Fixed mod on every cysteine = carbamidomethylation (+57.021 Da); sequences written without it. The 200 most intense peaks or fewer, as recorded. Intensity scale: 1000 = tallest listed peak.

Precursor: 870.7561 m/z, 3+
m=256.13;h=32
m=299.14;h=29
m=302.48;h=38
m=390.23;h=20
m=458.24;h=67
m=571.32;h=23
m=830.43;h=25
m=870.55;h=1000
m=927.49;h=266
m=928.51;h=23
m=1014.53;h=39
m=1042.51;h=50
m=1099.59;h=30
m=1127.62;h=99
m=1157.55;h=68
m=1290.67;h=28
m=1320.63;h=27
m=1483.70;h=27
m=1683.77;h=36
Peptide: ATTLADGRDLIYYDDPGTTLGPER (probable)
Elemental formula: C113H176N30O41 | Calculated mass: 2609.2609 Da | Mass error: -5.5 ppm
Marked peaks:
y4 458.24
y5 571.32
y8 830.43
y9 927.49
y10 1042.51
y11 1157.55
y12 1320.63
y13 1483.70
b10 1014.53
b11 1127.62
b12 1290.67
b15 1683.77
b3-H2O 256.13

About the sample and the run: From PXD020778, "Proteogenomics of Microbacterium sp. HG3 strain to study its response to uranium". The sample was obtained from Microbacterium sp. The sample: strain: HG3. The proteins were cleaved with trypsin. Spectra from Q Exactive HF.